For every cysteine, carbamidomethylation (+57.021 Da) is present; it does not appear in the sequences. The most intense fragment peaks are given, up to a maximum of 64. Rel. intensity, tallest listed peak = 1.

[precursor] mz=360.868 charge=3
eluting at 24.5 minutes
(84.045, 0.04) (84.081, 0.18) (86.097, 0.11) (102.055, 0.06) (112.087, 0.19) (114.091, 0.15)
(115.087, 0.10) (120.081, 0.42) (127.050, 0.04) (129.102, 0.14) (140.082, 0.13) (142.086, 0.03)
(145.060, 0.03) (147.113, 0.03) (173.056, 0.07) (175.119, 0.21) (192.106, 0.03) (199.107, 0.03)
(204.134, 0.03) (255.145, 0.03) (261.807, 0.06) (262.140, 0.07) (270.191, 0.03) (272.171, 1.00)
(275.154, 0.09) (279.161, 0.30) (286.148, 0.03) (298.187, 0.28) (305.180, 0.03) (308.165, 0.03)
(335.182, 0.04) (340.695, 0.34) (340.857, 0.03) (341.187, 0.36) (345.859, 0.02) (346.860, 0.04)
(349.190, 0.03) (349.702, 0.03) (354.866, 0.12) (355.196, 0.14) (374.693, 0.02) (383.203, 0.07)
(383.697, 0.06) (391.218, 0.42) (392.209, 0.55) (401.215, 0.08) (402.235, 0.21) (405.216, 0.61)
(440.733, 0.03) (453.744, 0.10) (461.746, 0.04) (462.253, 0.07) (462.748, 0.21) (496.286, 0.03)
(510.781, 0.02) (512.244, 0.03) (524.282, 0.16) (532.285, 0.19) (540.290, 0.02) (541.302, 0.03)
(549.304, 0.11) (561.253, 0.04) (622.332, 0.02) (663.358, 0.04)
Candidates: {"[Formyl]-LRPEREPR": "85%"}
Chemical formula: C45H77N17O14; Theoretical neutral mass: 1079.5836 Da; From protein: Transcription intermediary factor 1-beta (TRIM28, Q13263); Residues: 72-79; Taxon: Homo sapiens; Order not shown by the fragments: P3-E4
Ion assignments:
  84.045 immonium E-H2O
  86.097 immonium L/I
  102.055 immonium E
  112.087 immonium R-NH3
  114.091 a1
  142.086 b1
  175.119 y1
  192.106 y3-H2O 2+
  255.145 y2-NH3
  261.807 y6 3+
  270.191 a2
  272.171 y2
  279.161 y4 2+
  286.148 ER internal
  298.187 b2
  340.695 b5 2+
  354.866 p-H2O 3+
  355.196 p-NH3 3+
  383.203 y3-H2O
  383.697 y6-NH3 2+
  392.209 y6 2+
  401.215 y3
  405.216 b6 2+
  453.744 b7 2+
  461.746 y7-NH3 2+
  496.286 a4
  512.244 PERE internal
  524.282 b4
  540.290 y4-NH3
  663.358 b5-NH3

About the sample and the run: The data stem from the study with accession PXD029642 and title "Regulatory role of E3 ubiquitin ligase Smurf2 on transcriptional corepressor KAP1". The sample originates from Homo sapiens. Conditions of this sample: strain: HEK293T; material: cells; genotype: FLAG-KAP1 overexpression. Proteins were proteolysed with trypsin. Instrument used: Q Exactive. Fragmentation used: HCD.